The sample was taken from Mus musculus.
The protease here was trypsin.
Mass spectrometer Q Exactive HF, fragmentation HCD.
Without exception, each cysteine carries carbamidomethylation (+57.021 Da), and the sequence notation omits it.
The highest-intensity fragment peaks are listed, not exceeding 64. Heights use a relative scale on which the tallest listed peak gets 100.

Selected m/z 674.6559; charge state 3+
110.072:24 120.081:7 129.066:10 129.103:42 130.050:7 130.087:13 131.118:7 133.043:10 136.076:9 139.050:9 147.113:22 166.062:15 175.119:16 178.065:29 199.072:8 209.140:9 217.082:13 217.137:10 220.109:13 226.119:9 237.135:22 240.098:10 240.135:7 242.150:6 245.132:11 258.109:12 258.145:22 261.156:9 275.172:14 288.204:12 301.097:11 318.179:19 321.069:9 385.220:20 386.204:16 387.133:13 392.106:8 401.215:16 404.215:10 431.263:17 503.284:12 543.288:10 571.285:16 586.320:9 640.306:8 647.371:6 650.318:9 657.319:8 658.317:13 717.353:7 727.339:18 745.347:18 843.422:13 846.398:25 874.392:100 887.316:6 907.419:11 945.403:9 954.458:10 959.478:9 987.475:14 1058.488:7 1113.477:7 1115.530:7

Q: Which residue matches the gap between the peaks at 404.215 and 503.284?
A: The difference is 99.069, which corresponds to valine (V), residue mass 99.068.

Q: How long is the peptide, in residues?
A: It has 17 residues.

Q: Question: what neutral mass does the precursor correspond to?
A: The expression (m/z − 1.00728) × 3 evaluates to 2020.946 Da.

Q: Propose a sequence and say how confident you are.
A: RLDGESSELQEQM(+15.99)VEQK (99%)

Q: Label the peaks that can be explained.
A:
y1+ 147.11
y2+ 275.17
y3+ 404.22
y4+ 503.28
y5+ 650.32
y7+ 907.42
b3+ 385.22
b5+ 571.29
b6+ 658.32
b7+ 745.35
b8+ 874.39
b9+ 987.48
b10+ 1115.53
y1-H2O+ 129.10
y1-NH3+ 130.09
y2-NH3+ 258.15
y3-H2O+ 386.20
y5-CH4SO+ 586.32
y7-CH4SO+ 843.42
b6-H2O+ 640.31
b7-H2O+ 727.34
a5+ 543.29
a7+ 717.35
a8+ 846.40
a9+ 959.48

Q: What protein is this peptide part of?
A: Myosin-14 (Myh14, Q6URW6), residues 1080 to 1096.

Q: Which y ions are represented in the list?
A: y1, y2, y3, y4, y5 and y7.